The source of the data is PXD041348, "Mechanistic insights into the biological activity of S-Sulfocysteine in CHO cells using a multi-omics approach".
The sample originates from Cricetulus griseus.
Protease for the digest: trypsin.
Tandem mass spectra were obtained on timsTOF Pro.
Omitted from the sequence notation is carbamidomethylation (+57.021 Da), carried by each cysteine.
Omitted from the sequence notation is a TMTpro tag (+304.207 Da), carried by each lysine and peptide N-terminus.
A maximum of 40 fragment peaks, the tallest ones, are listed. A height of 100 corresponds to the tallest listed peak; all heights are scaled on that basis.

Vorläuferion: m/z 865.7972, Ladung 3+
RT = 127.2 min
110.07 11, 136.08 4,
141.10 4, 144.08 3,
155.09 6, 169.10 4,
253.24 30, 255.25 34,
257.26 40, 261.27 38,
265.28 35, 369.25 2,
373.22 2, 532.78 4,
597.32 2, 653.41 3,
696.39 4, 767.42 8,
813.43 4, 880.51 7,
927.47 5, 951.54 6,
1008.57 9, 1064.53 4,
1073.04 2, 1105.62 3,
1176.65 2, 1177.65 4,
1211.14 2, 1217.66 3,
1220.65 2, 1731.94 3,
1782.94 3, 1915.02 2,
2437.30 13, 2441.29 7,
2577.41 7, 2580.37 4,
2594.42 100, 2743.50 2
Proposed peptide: YEVALAGPALELHNCMAK - 99%
Molecular formula: C103[13C]14H189N25[15N]4O32S2; Precursor error: -5.7 ppm; Cleavages seen: 13 of 17; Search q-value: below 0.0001; Precursor neutral mass: 2594.370 Da; Order taken from the database: Y1-E2, L10-L12, M16-A17
Peak assignments: 110.07 imm H; 136.08 imm Y; 532.78 y(6)++; 597.32 b(2); 653.41 y(3); 696.39 b(3); 767.42 b(4); 813.43 y(4); 880.51 b(5); 927.47 y(5); 951.54 b(6); 1008.57 b(7); 1064.53 y(6); 1073.04 b(17)++; 1105.62 b(8); 1176.65 b(9)